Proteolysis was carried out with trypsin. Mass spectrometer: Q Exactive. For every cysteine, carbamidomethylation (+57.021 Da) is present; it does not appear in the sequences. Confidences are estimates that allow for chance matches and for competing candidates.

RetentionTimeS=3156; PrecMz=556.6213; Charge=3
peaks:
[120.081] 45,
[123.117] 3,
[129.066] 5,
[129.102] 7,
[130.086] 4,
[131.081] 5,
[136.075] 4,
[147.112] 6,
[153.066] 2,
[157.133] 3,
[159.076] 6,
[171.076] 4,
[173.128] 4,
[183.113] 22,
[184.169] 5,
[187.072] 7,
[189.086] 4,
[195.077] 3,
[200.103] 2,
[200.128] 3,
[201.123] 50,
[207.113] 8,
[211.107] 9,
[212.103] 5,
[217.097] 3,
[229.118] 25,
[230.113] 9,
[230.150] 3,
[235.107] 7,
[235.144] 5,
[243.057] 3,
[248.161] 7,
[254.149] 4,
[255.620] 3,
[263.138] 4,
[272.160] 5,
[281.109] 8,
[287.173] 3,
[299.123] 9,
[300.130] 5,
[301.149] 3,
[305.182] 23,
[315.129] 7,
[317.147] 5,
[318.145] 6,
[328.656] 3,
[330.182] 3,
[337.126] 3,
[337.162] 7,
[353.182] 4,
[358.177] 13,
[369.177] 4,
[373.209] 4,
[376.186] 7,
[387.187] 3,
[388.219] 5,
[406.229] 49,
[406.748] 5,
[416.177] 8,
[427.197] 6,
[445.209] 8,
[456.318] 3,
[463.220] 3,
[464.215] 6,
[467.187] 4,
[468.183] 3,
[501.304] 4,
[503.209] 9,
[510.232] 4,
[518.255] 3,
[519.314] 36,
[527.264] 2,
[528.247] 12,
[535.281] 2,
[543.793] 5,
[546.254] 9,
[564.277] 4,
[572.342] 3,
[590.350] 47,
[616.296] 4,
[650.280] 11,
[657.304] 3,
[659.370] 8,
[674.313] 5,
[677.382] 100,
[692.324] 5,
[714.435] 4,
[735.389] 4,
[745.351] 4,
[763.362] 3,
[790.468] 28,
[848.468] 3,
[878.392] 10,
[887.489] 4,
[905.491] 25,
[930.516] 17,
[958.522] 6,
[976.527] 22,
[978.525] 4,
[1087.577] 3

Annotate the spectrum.
y7 677.382
a2 201.123
y4 406.229
y6 590.350
imm. F 120.081
y5 519.314
y8 790.468
y9 905.491
b2 229.118
y3 305.182
y10 976.527
b3-H2O 358.177
b8 878.392
b5-H2O 546.254
TQ internal 230.113
b2-H2O 211.107
FS-CO internal 207.113
TQAD internal 416.177
b4-H2O 445.209
y7-H2O 659.370
y2 248.161
b3 376.186
FS internal 235.107
AD internal 187.072
y1-H2O 129.102
QAD internal 315.129
y1 147.112
SA internal 159.076
y10-H2O 958.522
FSTQ internal 464.215
y11-H2O++ 543.793
b6 692.324
STQ internal 317.147
b6-H2O 674.313
SA-CO internal 131.081
y4-H2O 388.219
TQ-H2O internal 212.103
LSA internal 272.160
b7-H2O 745.351
SAIT internal 373.209
ST-H2O internal 171.076
LSA-H2O internal 254.149
y5-H2O 501.304
y9-H2O 887.489
ST internal 189.086
y1-NH3 130.086
b7 763.362
ADLS internal 387.187
FS-H2O internal 217.097
TQA internal 301.149
y3-H2O 287.173
y2-H2O 230.150
b4 463.220
y6-H2O 572.342
QA internal 200.103

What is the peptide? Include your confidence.
- EVFSTQADLSAITGTK [99%]

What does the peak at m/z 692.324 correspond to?
That peak, m/z 692.324, is b6: the first 6 residues (EVFSTQ), charge 1+.